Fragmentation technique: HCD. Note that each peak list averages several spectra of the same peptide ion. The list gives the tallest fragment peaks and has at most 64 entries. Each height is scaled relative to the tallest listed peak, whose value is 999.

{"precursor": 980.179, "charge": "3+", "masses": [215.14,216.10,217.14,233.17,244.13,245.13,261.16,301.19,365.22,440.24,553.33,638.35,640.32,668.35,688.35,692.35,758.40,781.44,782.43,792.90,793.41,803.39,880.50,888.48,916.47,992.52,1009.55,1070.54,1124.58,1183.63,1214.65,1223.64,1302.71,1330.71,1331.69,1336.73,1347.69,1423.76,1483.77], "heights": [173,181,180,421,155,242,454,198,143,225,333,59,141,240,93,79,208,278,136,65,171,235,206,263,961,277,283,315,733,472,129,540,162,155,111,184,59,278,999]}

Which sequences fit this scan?
1. RWPAEYLPGIFNASLVDEVLDIHQR	99%

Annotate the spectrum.
233.17 = int. IF-CO | 261.16 = int. IF | 440.24 = b(3) | 553.33 = y(4) | 640.32 = b(5) | 668.35 = y(5) | 758.40 = b(13) 2+ | 781.44 = y(6) | 782.43 = y(6) iso1 | 792.90 = b(14)-H2O 2+ | 793.41 = b(14)-NH3 2+ | 803.39 = b(6) | 880.50 = y(7) | 888.48 = a(7) | 916.47 = b(7) | 992.52 = y(8)-NH3 | 1009.55 = y(8) | 1070.54 = b(9) | 1124.58 = y(9) | 1183.63 = b(10) | 1214.65 = y(21) 2+ | 1223.64 = y(10) | 1302.71 = a(11) | 1330.71 = b(11) | 1336.73 = y(11) | 1423.76 = y(12)